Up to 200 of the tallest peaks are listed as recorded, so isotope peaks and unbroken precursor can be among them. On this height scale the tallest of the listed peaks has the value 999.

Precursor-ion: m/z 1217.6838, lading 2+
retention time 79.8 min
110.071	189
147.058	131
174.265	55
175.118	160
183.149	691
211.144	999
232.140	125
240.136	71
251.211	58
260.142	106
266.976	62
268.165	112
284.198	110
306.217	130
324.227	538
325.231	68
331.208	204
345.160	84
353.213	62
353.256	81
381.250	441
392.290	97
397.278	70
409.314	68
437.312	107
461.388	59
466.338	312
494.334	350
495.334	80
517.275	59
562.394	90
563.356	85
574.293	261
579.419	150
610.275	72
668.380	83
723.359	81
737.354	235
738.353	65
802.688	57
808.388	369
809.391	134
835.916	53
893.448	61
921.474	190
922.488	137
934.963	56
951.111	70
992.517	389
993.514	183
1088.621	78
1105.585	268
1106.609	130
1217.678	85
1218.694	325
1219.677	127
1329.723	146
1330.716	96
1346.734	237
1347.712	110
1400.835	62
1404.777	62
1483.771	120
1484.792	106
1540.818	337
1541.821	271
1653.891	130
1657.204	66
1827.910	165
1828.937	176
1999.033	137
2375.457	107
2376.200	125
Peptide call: LPILGICLGHQLIALAYGGEVGRA [likely, 70%]
Neutral mass: 2433.353 Da
Ions assigned:
808.388  y8
992.517  y10
211.144  b2
324.227  b3
437.312  b4
494.334  b5
306.217  b3-H2O
183.149  a2
409.314  a4
466.338  a5
1217.678  precursor++
284.198  internal ILG
381.250  internal PILG
397.278  internal ILGI
110.071  imm H
325.231  b3 M+1
495.334  b5 M+1
809.391  y8 M+1
993.514  y10 M+1

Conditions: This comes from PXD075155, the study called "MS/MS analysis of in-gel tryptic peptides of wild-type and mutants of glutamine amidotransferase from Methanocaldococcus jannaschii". Sample organism: Methanocaldococcus jannaschii. Sample conditions: material: purified recombinant glutamine amidotransferase, in-gel tryptic peptides; genotype: D110N substitution. The protein sample was treated with trypsin for digestion. Mass spectrometer used: Q Exactive HF.